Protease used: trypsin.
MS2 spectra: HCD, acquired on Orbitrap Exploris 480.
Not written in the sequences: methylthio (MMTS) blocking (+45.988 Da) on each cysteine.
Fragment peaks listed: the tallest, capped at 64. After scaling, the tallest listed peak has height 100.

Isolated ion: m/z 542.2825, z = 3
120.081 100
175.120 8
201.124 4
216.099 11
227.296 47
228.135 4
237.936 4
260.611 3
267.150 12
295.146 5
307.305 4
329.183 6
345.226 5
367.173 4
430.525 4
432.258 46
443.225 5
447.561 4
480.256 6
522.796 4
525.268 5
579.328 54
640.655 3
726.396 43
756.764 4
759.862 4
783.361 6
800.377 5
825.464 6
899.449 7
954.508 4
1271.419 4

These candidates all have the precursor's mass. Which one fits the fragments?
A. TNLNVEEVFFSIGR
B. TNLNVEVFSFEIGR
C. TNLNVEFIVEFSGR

Which one? A, TNLNVEEVFFSIGR.

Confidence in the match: 99%
Annotated peaks:
imm(F)	120.08
y5	579.33
y4	432.26
y6	726.40
int FF-CO	267.15
b2	216.10
y1	175.12
b8	899.45
b7-NH3	783.36
y7	825.46
b3	329.18
int FF	295.15
y3	345.23
b7	800.38
b4	443.23
b5-NH3	525.27
int NL	228.14
int SI	201.12
y8	954.51